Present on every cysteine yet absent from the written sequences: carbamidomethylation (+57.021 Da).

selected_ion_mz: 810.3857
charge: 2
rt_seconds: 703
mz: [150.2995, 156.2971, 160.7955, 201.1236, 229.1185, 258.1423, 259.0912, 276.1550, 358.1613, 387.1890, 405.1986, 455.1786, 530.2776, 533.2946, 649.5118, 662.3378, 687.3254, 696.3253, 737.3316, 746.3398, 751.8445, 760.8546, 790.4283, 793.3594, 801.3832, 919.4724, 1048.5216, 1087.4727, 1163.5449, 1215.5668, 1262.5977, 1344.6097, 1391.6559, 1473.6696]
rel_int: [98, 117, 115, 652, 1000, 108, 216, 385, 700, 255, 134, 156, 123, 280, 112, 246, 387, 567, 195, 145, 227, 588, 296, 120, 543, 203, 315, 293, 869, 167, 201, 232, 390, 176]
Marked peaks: 229.1185 b2 | 1163.5449 y9 | 358.1613 b3 | 201.1236 a2 | 760.8546 y12++ | 696.3253 y11++ | 801.3832 precursor-H2O++ | 1391.6559 y11 | 687.3254 y11-H2O++ | 276.1550 y2 | 1048.5216 y8 | 790.4283 y6 | 1087.4727 b9 | 533.2946 y4 | 387.1890 y3-H2O | 662.3378 y5 | 1344.6097 b11 | 751.8445 y12-H2O++ | 259.0912 EE internal | 919.4724 y7 | 1262.5977 y10 | 737.3316 b12++ | 1473.6696 b12 | 1215.5668 b10 | 405.1986 y3 | 258.1423 y2-H2O
Call: VEEVDEEKEKEEK, probability 0.99
PTMs: none | Molecular formula: C67H110N16O30 | Precursor error: -0.3 ppm | Intensity explained: 91% | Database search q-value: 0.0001 | Measured neutral mass: 1618.757 Da

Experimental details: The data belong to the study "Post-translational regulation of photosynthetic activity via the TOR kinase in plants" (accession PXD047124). Source organism: Nicotiana benthamiana. The sample: material: leaf; treatment: biotin labelling; time: 2 h; extract: streptavidin enrichment of biotinylated proteins. Peptides were generated by digestion with trypsin. Acquired on Q Exactive with HCD.